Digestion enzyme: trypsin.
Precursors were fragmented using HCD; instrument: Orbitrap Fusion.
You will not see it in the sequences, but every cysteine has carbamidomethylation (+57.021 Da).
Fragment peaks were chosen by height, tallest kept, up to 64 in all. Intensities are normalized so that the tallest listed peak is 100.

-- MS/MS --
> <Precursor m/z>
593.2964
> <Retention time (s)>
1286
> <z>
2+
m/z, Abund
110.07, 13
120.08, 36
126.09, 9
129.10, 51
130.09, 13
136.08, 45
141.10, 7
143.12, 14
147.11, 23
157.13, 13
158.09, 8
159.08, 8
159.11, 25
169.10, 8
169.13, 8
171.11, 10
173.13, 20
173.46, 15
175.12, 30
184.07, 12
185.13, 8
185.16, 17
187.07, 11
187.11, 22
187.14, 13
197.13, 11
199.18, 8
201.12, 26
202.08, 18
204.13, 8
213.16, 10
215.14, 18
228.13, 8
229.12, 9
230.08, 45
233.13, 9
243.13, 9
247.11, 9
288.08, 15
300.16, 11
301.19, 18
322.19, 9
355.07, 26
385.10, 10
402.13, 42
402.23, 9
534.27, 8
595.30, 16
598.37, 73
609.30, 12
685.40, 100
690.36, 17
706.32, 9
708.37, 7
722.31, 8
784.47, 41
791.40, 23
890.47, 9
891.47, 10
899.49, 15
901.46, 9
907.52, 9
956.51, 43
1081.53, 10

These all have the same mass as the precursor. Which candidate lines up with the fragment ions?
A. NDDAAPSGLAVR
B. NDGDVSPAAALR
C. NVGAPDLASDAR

B

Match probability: 99%
Labelled peaks: 158.09 y(1)-NH3, 175.12 y(1), 202.08 a(2), 230.08 b(2), 288.08 internal DGD, 385.10 b(4)-NH3, 402.13 b(4), 598.37 y(6), 685.40 y(7), 784.47 y(8), 899.49 y(9), 956.51 y(10)